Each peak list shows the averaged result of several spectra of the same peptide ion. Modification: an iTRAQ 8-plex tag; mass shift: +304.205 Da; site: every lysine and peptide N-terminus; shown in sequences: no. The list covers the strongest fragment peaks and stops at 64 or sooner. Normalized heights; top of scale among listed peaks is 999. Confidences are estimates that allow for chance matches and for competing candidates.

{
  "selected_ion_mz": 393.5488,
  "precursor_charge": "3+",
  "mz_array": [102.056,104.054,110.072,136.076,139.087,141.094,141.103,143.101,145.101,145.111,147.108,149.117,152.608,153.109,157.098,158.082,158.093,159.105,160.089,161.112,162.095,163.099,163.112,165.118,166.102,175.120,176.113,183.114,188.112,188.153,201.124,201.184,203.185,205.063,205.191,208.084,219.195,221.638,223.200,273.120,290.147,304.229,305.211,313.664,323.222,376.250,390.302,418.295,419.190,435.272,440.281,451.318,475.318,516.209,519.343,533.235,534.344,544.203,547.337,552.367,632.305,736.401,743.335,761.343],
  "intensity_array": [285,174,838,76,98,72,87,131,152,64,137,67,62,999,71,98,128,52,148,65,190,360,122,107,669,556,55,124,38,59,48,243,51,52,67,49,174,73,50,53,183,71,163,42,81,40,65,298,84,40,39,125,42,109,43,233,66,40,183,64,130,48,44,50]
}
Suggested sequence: LEVNEDR
Probability correct: 0.99
PTMs: only the fixed ones | Monoisotopic mass: 1177.6246 Da | Explained intensity: 28% | Bonds covered: 6 of 6 | Taxon: Escherichia coli | Order not shown by the fragments: none
What each peak is: 102.056 immonium E, 158.093 y1-NH3, 175.120 y1, 273.120 y2-NH3, 290.147 y2, 305.211 whole tag, 390.302 a1, 418.295 b1, 419.190 y3, 516.209 y4-NH3, 519.343 a2, 533.235 y4, 547.337 b2, 632.305 y5, 743.335 y6-H2O, 761.343 y6

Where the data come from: Sample from Escherichia coli. Fragmentation mode: HCD.